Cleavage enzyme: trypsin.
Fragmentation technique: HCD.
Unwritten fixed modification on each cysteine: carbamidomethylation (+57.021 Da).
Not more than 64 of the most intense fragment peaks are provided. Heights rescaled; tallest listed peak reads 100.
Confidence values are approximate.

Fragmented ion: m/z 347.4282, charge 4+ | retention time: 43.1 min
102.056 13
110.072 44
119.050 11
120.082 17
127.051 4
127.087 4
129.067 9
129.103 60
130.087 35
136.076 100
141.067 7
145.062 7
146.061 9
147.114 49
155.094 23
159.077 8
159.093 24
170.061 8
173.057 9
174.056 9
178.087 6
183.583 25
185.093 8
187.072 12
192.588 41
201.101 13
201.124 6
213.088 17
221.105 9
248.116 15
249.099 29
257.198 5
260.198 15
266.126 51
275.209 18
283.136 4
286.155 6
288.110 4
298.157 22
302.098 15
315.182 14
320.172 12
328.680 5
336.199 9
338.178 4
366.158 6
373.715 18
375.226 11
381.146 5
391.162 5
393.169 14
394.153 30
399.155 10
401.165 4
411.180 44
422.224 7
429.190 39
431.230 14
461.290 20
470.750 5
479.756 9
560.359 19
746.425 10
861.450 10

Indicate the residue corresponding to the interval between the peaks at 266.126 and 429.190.
Delta = 163.064; match: tyrosine (Y) (residue mass 163.063).

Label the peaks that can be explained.
* 136.08 = Imm-Y
* 129.10 = y(1)-18
* 266.13 = b(2)
* 147.11 = y(1)
* 411.18 = b(3)-18
* 110.07 = Imm-H
* 429.19 = b(3)
* 130.09 = y(1)-17
* 249.10 = b(2)-17
* 159.09 = Imm-W
* 461.29 = y(3)
* 560.36 = y(4)
* 373.72 = y(6)^2
* 275.21 = y(2)
* 213.09 = int PD
* 248.12 = b(2)-18
* 302.10 = int DGE
* 431.23 = y(7)^2
* 315.18 = int WK
* 102.06 = Imm-E
* 187.07 = int GE
* 320.17 = y(8)^3
* 399.16 = int PDGE
* 861.45 = y(7)
* 746.43 = y(6)
* 479.76 = y(8)^2
* 173.06 = int DG
* 336.20 = y(5)-18^2
* 159.08 = int GE-28
* 185.09 = int PD-28
* 145.06 = int DG-28
* 422.22 = y(7)-18^2
* 286.16 = int VW
* 257.20 = y(2)-18
* 470.75 = y(8)-18^2

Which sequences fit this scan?
HQYPDGEVWKK
Confidence: secure

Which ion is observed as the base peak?
The peak at m/z 136.076 belongs to Imm-Y, i.e. the immonium ion of tyrosine.

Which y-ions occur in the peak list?
y1, y2, y3, y4, y6, y7 and y8.